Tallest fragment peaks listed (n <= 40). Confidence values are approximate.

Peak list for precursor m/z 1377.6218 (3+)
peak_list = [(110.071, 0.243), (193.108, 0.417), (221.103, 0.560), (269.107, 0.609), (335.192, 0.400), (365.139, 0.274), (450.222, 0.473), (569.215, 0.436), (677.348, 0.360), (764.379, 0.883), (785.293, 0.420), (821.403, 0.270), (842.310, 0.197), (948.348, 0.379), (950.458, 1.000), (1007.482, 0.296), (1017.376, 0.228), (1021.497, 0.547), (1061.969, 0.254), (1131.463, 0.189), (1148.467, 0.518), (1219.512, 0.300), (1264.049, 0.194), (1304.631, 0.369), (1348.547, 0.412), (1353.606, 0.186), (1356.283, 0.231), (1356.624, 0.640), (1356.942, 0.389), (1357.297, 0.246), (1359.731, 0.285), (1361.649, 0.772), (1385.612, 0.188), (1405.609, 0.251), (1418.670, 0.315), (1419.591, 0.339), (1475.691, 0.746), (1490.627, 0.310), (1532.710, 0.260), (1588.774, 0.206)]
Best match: HMNADTDYSIAEAAFNK[Carbamidomethyl]GETAM[Oxidation]TINGPWAWSNIDTSK
Probability correct: 0.50
Could also be: HMNADTDYSIAEAAFNKGE[Carbamidomethyl]TAM[Oxidation]TINGPWAWSNIDTSK (0.20)
The peaks do not settle the modification site.
Neutral mass: 4129.844 Da
Interpreted peaks for the first candidate: y3 at 335.192 | y4 at 450.222 | y6 at 677.348 | y7 at 764.379 | y8 at 950.458 | y9 at 1021.497 | y11 at 1304.631 | y12 at 1361.649 | y13 at 1475.691 | y14 at 1588.774 | b2 at 269.107 | b5 at 569.215 | b7 at 785.293 | b8 at 948.348 | b10 at 1148.467 | b11 at 1219.512 | b12 at 1348.547 | b13 at 1419.591 | b14 at 1490.627 | b19^2+ at 1061.969 | b25^2+ at 1385.612 | b3-18 at 365.139 | b9-18 at 1017.376 | b26-17^2+ at 1405.609 | parent-64^3+ at 1356.283 | immonium H at 110.071 | parent-64^3+ isotope at 1356.624

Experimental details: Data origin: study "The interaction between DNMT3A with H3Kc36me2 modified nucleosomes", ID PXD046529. The sample under study is from Homo sapiens. The sample: material: recombinant DNMT3A1 (1-427) in complex with H3Kc36me2 nucleosomes; treatment: EDC/sulfo-NHS cross-linking; extract: gel bands above DNMT3A1 1-427, tryptic digest. Cleaved with trypsin. The peptides were measured on Orbitrap Fusion Lumos.